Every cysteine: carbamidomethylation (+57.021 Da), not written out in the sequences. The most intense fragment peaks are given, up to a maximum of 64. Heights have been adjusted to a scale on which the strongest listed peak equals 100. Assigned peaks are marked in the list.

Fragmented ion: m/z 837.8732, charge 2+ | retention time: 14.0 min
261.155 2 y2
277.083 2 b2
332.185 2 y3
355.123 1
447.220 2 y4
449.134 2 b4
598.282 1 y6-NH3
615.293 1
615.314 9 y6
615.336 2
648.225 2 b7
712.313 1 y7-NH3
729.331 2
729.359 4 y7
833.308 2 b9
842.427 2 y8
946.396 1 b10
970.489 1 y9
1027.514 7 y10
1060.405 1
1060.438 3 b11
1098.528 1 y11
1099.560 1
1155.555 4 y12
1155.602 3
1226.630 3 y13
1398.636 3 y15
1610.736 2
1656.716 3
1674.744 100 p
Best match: M(ox)EGDAGAGQLNPADANK
Probability: 0.99
PTMs: oxidation on M1
Chemical formula: C66H107N21O28S
Monoisotopic mass: 1673.7315 Da
Mass error: +0.2 ppm
Share of listed intensity explained: 90%
Bond coverage: 12 of 16
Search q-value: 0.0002
Neutral mass: 1673.732 Da
Residues the ladder does not order: M1-E2, G3-D4, P12-A13, N16-K17

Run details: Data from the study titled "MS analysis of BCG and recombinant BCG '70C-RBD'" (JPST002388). For digestion, trypsin was used. Measured on TripleTOF 5600.